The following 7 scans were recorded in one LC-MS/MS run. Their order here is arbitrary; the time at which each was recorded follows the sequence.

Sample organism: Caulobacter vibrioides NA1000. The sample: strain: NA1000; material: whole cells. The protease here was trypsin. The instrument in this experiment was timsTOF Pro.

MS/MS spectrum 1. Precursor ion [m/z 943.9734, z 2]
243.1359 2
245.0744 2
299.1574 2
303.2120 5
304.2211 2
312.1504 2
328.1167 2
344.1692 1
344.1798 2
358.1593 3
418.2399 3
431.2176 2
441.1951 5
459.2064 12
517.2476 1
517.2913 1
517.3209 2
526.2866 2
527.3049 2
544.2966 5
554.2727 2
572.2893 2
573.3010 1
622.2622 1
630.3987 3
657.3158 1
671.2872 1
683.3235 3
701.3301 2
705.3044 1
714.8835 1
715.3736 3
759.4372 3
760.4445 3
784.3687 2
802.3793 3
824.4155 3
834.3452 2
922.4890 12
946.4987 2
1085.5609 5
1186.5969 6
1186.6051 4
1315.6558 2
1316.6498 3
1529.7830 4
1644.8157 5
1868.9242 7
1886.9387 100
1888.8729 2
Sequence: LQ[Deamidated]DTIETYYELVDKR (prob. 95%)
Fragment ions: {"1886.9387": "precursor", "459.2064": "b4", "922.4890": "y7", "1085.5609": "y8", "441.1951": "b4-H2O", "1644.8157": "y13", "303.2120": "y2", "544.2966": "a5", "1186.6051": "y9", "1529.7830": "y12", "802.3793": "b7", "630.3987": "y5", "358.1593": "b3", "1316.6498": "y10+i", "759.4372": "y6", "418.2399": "y3", "683.3235": "b6-H2O", "1315.6558": "y10", "554.2727": "b5-H2O", "243.1359": "b2", "784.3687": "b7-H2O", "701.3301": "b6", "344.1798": "int(TIE)", "572.2893": "b5", "714.8835": "y11^2"}
Retention time: 38.5 min

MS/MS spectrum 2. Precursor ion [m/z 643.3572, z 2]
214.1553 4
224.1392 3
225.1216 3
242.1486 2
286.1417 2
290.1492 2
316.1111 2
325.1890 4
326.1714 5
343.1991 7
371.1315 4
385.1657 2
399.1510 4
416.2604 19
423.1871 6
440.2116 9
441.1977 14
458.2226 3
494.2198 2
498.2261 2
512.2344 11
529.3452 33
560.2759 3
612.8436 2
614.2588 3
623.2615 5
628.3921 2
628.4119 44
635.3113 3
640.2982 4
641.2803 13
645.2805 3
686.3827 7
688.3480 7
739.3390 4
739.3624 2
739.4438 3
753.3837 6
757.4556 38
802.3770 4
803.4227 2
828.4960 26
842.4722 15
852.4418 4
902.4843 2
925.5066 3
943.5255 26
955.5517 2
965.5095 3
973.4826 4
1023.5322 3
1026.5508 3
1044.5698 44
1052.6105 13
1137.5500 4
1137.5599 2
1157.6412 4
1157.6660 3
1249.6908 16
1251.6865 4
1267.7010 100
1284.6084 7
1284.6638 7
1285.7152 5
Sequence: QLTDAEVLQIR (prob. 99%)
Fragment ions: {"1044.5698": "y9", "628.4119": "y5", "757.4556": "y6", "529.3452": "y4", "943.5255": "y8", "828.4960": "y7", "416.2604": "y3", "441.1977": "b4-NH3", "641.2803": "b6-NH3", "512.2344": "b5-NH3", "440.2116": "b4-H2O", "343.1991": "b3", "1285.7152": "precursor", "326.1714": "b3-NH3", "214.1553": "a2", "852.4418": "b8-H2O", "325.1890": "b3-H2O", "640.2982": "b6-H2O", "1157.6412": "y10", "224.1392": "b2-H2O", "1026.5508": "y9-H2O", "739.4438": "y6-H2O", "458.2226": "b4", "225.1216": "b2-NH3", "925.5066": "y8-H2O", "316.1111": "int(DAE)", "242.1486": "b2", "739.3624": "b7-H2O"}
Retention time: 36.9 min

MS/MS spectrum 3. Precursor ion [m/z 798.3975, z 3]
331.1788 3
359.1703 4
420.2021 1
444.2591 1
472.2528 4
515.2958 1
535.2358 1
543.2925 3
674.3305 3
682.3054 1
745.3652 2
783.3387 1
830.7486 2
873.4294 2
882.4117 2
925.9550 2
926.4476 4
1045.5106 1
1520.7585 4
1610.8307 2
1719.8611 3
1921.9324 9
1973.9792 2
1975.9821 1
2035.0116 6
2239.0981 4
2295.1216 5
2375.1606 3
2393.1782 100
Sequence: PGGFIAMAQPLKDGQVTFDDGTK (prob. 99%)
Fragment ions: {"2393.1782": "precursor", "1921.9324": "y18", "2035.0116": "y19", "472.2528": "b5", "1520.7585": "y14", "359.1703": "b4", "2239.0981": "y21", "543.2925": "b6", "674.3305": "b7", "1719.8611": "y16", "873.4294": "b9", "1973.9792": "b19", "745.3652": "b8", "925.9550": "y17^2", "1610.8307": "b16", "882.4117": "y8", "515.2958": "a6", "535.2358": "y5", "783.3387": "y7", "682.3054": "y6", "444.2591": "a5", "420.2021": "y4"}
Retention time: 40.2 min

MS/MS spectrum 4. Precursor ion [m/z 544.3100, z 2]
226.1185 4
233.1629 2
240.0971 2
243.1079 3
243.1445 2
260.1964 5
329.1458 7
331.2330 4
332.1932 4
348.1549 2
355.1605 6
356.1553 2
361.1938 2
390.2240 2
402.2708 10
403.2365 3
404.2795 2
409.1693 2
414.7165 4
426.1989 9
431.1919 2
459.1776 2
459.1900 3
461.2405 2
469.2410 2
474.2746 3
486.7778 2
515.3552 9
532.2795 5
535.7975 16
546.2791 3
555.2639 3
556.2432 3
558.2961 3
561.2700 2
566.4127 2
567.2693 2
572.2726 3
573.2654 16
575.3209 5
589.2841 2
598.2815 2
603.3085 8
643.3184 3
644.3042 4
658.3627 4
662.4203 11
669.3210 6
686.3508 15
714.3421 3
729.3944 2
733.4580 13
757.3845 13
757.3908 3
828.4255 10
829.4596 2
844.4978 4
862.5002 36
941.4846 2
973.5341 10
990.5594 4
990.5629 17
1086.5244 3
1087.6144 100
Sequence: PQEAFIAALK (prob. 99%)
Fragment ions: {"1087.6144": "precursor", "862.5002": "y8", "990.5629": "y9", "535.7975": "precursor-NH3^2", "573.2654": "b5", "686.3508": "b6", "733.4580": "y7", "662.4203": "y6", "828.4255": "b8", "402.2708": "y4", "973.5341": "y9-NH3", "515.3552": "y5", "426.1989": "b4", "329.1458": "int(QEA)", "355.1605": "b3", "669.3210": "b6-NH3", "260.1964": "y2", "331.2330": "y3", "226.1185": "b2", "844.4978": "y8-H2O", "556.2432": "b5-NH3", "403.2365": "int(AFIA)", "757.3908": "b7", "409.1693": "b4-NH3", "486.7778": "y9-H2O^2", "729.3944": "a7", "348.1549": "int(EAF)", "461.2405": "int(EAFI)"}
Retention time: 42.9 min

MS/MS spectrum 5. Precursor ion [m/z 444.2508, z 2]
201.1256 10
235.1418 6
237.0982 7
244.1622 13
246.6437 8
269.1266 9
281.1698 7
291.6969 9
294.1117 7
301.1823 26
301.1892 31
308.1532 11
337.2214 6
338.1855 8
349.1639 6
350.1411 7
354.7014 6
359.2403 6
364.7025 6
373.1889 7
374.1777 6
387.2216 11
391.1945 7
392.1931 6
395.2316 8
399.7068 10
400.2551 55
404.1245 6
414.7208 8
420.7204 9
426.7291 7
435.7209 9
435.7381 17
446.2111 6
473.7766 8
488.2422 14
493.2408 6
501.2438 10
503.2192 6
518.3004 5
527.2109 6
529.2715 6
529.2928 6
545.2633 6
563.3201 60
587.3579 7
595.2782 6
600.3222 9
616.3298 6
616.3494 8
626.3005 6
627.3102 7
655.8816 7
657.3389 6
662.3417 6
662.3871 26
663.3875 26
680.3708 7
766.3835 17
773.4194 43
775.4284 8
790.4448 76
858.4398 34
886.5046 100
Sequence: PQVYVGPK (prob. 99%)
Fragment ions: {"790.4448": "y7", "563.3201": "y5", "400.2551": "y4", "773.4194": "y7-NH3", "301.1892": "y3", "662.3871": "y6", "435.7381": "precursor-NH3^2", "488.2422": "b4", "244.1622": "y2", "391.1945": "int(QVY)", "627.3102": "b6-NH3"}
Retention time: 30.0 min

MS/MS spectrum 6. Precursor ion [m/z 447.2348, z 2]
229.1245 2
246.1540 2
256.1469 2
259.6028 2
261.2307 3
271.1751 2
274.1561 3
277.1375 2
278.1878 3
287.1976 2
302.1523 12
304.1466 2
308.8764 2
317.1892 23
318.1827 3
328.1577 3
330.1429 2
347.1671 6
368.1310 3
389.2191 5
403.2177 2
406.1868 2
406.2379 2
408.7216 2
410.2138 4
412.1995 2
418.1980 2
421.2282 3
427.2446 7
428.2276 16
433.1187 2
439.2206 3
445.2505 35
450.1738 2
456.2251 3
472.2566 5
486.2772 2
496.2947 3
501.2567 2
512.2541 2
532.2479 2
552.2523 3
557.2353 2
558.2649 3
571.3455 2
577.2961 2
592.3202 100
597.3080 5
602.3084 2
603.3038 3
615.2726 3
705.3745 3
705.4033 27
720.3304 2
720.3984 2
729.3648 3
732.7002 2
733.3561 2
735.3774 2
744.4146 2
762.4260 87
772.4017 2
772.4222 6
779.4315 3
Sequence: MGLFQAAR (prob. 99%)
Fragment ions: {"592.3202": "y5", "762.4260": "y7", "445.2505": "y4", "705.4033": "y6", "317.1892": "y3", "428.2276": "y4-NH3", "302.1523": "b3", "389.2191": "int(LFQ)", "318.1827": "int(GLF)", "274.1561": "a3", "246.1540": "y2"}
Retention time: 31.6 min

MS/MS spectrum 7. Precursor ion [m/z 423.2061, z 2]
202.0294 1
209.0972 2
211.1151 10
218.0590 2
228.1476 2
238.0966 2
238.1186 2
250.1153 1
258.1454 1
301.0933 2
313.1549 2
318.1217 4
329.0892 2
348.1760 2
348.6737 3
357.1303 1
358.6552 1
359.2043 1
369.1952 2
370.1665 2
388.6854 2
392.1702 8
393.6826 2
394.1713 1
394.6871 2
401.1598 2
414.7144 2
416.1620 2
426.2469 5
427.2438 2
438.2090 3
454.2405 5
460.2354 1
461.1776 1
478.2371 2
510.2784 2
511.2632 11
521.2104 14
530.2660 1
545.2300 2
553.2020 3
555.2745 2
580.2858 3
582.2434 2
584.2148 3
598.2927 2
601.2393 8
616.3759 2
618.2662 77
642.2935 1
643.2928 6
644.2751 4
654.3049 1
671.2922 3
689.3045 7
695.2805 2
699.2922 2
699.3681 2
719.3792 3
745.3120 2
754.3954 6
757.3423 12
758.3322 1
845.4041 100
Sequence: ARPEGC[Carbamidomethyl]R (prob. 98%)
Fragment ions: {"845.4041": "precursor", "618.2662": "y5", "521.2104": "y4", "757.3423": "y6-NH3", "511.2632": "b5", "392.1702": "y3", "601.2393": "y5-NH3", "643.2928": "a6", "426.2469": "a4", "454.2405": "b4", "318.1217": "y2-NH3", "671.2922": "b6", "218.0590": "int(GC[Carbamidomethyl])", "228.1476": "b2"}
Retention time: 12.8 min